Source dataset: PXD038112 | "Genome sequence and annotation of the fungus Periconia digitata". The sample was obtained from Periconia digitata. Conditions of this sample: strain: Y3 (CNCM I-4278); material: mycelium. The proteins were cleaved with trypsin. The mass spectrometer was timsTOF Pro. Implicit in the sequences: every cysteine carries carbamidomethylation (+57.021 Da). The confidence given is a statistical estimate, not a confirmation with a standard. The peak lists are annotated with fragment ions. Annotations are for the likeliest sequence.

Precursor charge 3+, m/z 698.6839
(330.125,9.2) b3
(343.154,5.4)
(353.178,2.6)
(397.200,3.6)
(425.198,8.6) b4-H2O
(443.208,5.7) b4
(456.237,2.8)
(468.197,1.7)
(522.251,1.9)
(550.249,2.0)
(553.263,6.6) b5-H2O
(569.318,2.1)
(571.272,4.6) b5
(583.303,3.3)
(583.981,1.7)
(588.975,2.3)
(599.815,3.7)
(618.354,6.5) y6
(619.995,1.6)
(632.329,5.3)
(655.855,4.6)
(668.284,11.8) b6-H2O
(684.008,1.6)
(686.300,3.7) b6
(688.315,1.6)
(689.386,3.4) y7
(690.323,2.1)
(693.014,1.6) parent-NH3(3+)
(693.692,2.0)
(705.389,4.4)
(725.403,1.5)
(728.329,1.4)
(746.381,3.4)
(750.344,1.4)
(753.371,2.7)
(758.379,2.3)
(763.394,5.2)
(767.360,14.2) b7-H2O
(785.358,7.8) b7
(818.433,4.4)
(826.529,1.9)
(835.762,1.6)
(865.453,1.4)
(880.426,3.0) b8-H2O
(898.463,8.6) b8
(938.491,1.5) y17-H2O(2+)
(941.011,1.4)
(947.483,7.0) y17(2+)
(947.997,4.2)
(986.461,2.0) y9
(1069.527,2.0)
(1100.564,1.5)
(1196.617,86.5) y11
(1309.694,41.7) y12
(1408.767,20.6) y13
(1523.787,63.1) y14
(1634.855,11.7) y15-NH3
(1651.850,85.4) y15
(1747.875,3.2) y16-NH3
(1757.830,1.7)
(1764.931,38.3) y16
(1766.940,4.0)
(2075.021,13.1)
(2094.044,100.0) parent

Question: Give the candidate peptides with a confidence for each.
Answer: EAELQDVIPICHATIAGTR [0.99]

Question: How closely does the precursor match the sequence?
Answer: Theory gives m/z 698.6931; the error is then -13.2 ppm.